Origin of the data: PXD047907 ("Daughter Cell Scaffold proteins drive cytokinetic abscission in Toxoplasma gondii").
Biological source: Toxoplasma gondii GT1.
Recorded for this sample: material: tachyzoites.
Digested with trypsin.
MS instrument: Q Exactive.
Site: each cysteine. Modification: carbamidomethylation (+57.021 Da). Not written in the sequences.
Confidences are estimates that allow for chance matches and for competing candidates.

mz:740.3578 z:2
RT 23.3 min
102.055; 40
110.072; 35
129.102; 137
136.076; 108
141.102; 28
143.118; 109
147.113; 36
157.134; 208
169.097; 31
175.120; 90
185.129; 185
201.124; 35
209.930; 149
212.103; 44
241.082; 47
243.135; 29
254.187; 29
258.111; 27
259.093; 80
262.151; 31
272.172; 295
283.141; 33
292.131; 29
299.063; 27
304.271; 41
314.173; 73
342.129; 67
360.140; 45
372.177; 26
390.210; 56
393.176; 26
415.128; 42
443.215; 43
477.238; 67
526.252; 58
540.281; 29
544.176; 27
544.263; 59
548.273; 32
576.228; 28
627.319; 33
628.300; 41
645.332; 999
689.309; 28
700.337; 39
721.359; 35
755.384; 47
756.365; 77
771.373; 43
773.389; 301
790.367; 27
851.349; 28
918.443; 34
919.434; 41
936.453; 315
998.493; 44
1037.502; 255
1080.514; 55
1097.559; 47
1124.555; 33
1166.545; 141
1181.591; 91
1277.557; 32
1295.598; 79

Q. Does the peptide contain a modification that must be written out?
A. The answer is no.

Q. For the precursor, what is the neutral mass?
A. Multiplying (m/z − 1.00728) by 2 gives a neutral mass of 1478.701 Da.

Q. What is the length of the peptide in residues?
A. Number of residues: 13.

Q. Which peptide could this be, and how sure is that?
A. ALEETYQPASQSR (confidence 99%)

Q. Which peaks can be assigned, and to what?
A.
102.055 → imm. E
136.076 → imm. Y
141.102 → int PA-CO
157.134 → a2
169.097 → int PA
175.120 → y1
185.129 → b2
241.082 → int EE-H2O
243.135 → int LE
259.093 → int EE
262.151 → y2
292.131 → int YQ
314.173 → b3
342.129 → int EET-H2O
360.140 → int EET
372.177 → int LEE
390.210 → y3
393.176 → int TYQ
443.215 → b4
477.238 → y4
526.252 → b5-H2O
544.263 → b5
548.273 → y5
627.319 → y6-H2O
628.300 → y6-NH3
645.332 → y6
689.309 → b6-H2O
755.384 → y7-H2O
756.365 → y7-NH3
773.389 → y7
918.443 → y8-H2O
919.434 → y8-NH3
936.453 → y8
1037.502 → y9
1166.545 → y10
1295.598 → y11